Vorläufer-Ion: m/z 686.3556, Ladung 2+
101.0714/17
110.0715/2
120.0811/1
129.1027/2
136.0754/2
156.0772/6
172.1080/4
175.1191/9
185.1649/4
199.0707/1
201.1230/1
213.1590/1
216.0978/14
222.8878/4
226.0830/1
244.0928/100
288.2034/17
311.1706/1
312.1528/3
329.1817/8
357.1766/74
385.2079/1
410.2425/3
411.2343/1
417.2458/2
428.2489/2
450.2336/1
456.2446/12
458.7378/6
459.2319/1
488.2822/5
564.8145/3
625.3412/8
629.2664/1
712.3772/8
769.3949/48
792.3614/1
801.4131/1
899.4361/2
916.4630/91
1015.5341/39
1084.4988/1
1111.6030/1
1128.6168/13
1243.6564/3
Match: (+57.02)-ADLVFGSHAELR
Confidence: likely
Fragment annotation: 175.1191 is y1 +R, 288.2034 is y2 +L, 417.2458 is y3 +E, 488.2822 is y4 +A, 625.3412 is y5 +H, 712.3772 is y6 +S, 769.3949 is y7 +G, 916.4630 is y8 +F, 458.7378 is y8++, 1015.5341 is y9 +V, 1128.6168 is y10 +L, 564.8145 is y10++, 244.0928 is b2 +(+57.02)-AD, 357.1766 is b3 +L, 456.2446 is b4 +V, 1084.4988 is b10, 899.4361 is y8-NH3, 226.0830 is b2-H2O, 101.0714 is a1, 216.0978 is a2, 329.1817 is a3, 428.2489 is a4, 185.1649 is int. LV-CO, 213.1590 is int. LV, 110.0715 is imm(H), 120.0811 is imm(F)

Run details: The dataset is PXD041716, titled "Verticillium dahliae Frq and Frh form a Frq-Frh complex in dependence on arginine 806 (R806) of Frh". The sample was obtained from Verticillium dahliae JR2. The sample: strain: JR2; material: mycelium; medium: simulated xylem medium; time: 2 days; extract: GFP pull-down eluate. For digestion, trypsin was used. Acquisition instrument: Q Exactive HF. Charge deconvolution was applied to those fragments whose charge was readable.